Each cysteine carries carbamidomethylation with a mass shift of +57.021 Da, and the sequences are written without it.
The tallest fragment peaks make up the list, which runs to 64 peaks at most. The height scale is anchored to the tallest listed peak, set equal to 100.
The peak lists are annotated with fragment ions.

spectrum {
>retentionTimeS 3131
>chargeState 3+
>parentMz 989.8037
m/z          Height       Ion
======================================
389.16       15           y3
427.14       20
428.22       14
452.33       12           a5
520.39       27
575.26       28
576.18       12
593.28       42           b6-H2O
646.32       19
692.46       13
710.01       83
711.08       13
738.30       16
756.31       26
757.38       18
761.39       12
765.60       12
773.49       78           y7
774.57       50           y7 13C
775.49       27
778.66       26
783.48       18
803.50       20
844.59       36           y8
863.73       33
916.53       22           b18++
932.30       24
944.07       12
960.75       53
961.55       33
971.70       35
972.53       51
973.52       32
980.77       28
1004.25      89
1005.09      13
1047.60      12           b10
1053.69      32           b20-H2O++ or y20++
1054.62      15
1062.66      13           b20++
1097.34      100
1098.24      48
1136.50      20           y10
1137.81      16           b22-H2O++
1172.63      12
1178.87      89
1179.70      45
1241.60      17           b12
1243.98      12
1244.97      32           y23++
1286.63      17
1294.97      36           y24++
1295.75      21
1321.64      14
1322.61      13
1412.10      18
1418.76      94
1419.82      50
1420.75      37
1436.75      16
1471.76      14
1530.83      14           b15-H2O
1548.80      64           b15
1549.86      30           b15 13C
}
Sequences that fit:
1. SSGFTMYSVSGHVAHPGQ[+0.9840]YEAPMGVTLR (prob. 45%)
2. SSGFTMYSVSGHVAHPGQYEAPMGVTLR at M+1 (prob. 20%)
The 1 Da shift has two readings: isotope or deamidation.
Measured neutral mass: 2966.389 Da

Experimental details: The origin of the sample is Cutibacterium granulosum DSM 20700. Protease for the digest: trypsin. Fragmentation by CID; spectra measured on Orbitrap Fusion Lumos. Fragment tolerance: 0.5 m/z.